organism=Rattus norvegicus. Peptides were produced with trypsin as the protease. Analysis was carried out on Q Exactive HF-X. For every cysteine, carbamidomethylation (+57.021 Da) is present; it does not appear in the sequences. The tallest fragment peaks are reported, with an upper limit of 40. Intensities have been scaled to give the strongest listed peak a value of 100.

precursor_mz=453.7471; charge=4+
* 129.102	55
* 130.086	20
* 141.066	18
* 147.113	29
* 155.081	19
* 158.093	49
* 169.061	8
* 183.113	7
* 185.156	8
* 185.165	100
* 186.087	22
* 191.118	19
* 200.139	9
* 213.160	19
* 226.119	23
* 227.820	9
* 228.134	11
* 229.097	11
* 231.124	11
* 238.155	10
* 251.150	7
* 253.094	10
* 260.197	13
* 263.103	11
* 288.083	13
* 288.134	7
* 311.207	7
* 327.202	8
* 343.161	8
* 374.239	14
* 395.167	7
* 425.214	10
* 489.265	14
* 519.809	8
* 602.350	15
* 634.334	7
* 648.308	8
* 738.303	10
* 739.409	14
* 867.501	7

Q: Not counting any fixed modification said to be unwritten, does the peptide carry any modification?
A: Modifications to report: none.

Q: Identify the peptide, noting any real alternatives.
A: {"VINAFDDGLKHLDNLK": 0.99}

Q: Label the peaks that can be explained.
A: 129.102: y1-H2O | 130.086: y1-NH3 | 147.113: y1 | 185.165: a2 | 213.160: b2 | 260.197: y2 | 288.083: int DDG | 327.202: b3 | 343.161: int LDN | 374.239: y3 | 489.265: y4 | 602.350: y5 | 634.334: y11++ | 739.409: y6 | 867.501: y7

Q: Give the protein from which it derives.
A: Globin a1 (Hbb-b1, Q62669), residues 68 to 83; it is shared, with other genes numbering 3.

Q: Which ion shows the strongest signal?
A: The peak at m/z 185.165 is assigned to a2, which represents the first 2 residues (VI), charge 1+, minus CO.

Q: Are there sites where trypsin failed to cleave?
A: After K10; 1 in total.